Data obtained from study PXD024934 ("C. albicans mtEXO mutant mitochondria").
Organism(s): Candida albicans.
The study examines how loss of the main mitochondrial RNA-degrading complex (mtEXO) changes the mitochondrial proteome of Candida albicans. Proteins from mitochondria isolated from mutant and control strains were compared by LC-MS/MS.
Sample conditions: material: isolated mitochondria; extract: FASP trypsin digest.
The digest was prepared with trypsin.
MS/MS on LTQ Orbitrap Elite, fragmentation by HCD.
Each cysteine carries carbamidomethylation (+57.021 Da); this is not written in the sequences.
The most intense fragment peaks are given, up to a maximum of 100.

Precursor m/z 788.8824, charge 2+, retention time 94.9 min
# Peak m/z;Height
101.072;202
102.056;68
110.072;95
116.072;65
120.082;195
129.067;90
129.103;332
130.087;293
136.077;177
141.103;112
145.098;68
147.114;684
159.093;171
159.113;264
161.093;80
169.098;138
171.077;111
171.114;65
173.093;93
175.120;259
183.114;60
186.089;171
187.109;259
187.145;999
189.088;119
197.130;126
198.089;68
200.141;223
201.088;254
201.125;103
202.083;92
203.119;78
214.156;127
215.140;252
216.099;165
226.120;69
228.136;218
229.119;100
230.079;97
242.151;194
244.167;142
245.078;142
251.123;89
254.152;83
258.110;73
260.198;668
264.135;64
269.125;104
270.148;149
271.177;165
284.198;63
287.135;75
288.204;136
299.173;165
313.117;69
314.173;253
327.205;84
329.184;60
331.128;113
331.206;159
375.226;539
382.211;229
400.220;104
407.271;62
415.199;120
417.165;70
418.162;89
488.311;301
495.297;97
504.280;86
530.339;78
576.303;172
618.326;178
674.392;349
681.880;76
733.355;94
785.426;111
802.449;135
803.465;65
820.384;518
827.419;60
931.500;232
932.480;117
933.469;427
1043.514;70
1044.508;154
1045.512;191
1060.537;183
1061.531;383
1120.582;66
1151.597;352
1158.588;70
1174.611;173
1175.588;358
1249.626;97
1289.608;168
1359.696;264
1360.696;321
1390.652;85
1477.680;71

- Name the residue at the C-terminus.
  Lysine (K)

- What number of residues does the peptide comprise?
  Peptide length = 13 residues.

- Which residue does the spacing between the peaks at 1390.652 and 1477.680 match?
  Observed difference: 87.028. Matching residue: serine (S). Residue mass: 87.032.

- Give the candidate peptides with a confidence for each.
  VSTNDEEQWLDIK
Confidence: very high, 99%

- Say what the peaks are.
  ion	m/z
immonium Q	101.072
immonium E	102.056
y1-H2O	129.103
y1-NH3	130.087
y1	147.114
immonium W	159.093
a2	159.113
b2-H2O	169.098
b2	187.109
y2	260.198
b3-H2O	270.148
TND-H2O internal	313.117
TND internal	331.128
y3	375.226
WLD internal	415.199
STND internal	418.162
y4	488.311
y5	674.392
y6-NH3	785.426
y6	802.449
y7	931.500
y8-NH3	1043.514
y8	1060.537
y10	1289.608
y11	1390.652
y12	1477.680
Probably co-isolated: TIGGALQISDNSELR (2+, m/z 787.42): y1 175.120, b2 215.140, y2 288.204, b4 329.184, b5 400.220, y4 504.280, y5 618.326, y6 733.355, y7 820.384, y8 933.469, y9 1061.531, y10 1174.611, y13 1359.696